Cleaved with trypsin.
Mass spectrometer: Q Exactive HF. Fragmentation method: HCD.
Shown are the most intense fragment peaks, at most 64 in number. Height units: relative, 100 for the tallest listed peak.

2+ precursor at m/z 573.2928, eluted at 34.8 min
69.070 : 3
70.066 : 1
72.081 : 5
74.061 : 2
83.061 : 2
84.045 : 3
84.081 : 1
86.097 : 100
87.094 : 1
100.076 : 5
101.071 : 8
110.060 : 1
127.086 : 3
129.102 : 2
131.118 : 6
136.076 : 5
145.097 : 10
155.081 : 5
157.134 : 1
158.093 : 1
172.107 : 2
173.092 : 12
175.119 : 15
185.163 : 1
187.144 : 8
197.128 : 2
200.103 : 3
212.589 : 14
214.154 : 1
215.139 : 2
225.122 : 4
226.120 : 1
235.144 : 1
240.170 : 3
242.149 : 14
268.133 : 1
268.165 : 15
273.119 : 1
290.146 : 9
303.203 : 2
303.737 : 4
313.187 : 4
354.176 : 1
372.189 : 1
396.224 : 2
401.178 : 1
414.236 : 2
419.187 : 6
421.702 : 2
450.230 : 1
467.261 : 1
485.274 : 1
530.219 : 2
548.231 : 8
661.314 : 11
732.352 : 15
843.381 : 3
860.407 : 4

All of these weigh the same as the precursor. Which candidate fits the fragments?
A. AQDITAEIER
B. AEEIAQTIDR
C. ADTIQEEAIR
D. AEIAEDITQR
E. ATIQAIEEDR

E - ATIQAIEEDR.

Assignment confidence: 99%
Assignments: 175.12 [y1 +R], 290.15 [y2 +D], 419.19 [y3 +E], 548.23 [y4 +E], 661.31 [y5 +I], 732.35 [y6 +A], 860.41 [y7 +Q], 173.09 [b2 +AT], 414.24 [b4 +IQ], 485.27 [b5 +A], 158.09 [y1-NH3], 273.12 [y2-NH3], 401.18 [y3-H2O], 530.22 [y4-H2O], 843.38 [y7-NH3], 421.70 [y7-H2O^2], 155.08 [b2-H2O], 268.17 [b3-H2O], 396.22 [b4-H2O], 467.26 [b5-H2O], 145.10 [a2], 172.11 [int. QA-CO], 187.14 [int. TI-CO], 197.13 [int. TI-H2O], 200.10 [int. QA], 214.15 [int. IQ-CO], 215.14 [int. TI], 242.15 [int. IQ], 313.19 [int. IQA], 74.06 [imm T], 84.05 [imm E-H2O], 86.10 [imm L/I], 101.07 [imm Q]